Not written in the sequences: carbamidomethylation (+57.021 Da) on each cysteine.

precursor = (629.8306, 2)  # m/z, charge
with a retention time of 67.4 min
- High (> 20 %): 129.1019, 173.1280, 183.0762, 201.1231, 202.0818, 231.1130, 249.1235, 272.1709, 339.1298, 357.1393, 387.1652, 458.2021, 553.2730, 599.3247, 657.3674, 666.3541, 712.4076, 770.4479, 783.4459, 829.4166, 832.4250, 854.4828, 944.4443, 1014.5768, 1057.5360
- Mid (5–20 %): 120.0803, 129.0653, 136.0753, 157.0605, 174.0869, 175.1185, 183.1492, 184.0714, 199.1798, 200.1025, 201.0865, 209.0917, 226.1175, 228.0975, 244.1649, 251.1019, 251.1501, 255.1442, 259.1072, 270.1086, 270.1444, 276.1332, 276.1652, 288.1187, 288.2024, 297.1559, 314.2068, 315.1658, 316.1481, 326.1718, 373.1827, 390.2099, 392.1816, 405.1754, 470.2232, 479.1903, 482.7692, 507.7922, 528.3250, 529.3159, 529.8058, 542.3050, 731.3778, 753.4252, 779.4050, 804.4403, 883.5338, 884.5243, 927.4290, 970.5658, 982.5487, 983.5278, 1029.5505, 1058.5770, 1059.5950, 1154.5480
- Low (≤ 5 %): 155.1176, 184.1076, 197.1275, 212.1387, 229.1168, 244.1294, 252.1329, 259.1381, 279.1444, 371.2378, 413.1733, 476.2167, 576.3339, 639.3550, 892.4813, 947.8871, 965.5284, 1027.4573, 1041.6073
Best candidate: EFQAALGGNVPR
Probability: 99%
Theoretical neutral mass: 1257.6466 Da
Explained intensity: 31%
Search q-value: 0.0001
From protein: Exostosin-like 3 (EXTL3, O43909)
Residues: 649-660
Species: Homo sapiens
Order not shown by the fragments: E1-F2, G8-N9
Explained peaks:
- y1, 175.1185
- y2, 272.1709
- y3, 371.2378
- y5, 542.3050
- y6, 599.3247
- y7, 712.4076
- y8, 783.4459
- y9, 854.4828
- y10, 982.5487
- b3, 405.1754
- b4, 476.2167
- y2-NH3, 255.1442
- b2-H2O, 259.1072
- b3-H2O, 387.1652
- b4-H2O, 458.2021
- a2, 249.1235
- immonium F, 120.0803
Probable second peptide in the scan: NSIDYIYNTR (2+, m/z 629.81): b2 202.0818, y2 276.1652, b3 315.1658, y3 390.2099, y4 553.2730, y5 666.3541, y6 829.4166, y7 944.4443, y8 1057.5360

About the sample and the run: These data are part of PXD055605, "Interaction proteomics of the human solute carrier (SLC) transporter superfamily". Taxon: Homo sapiens. Sample details: strain: HEK 293 Jump In T-REx; material: cells; genotype: overexpression of strep-HA-tagged SLC15A3; treatment: doxycycline induction; dose: 1 µg/mL doxycycline; time: 24 h induction; medium: high-glucose DMEM with 10% FBS; extract: StrepTactin affinity purification. Protein cleavage by trypsin. MS instrument: Q Exactive | fragmentation: HCD.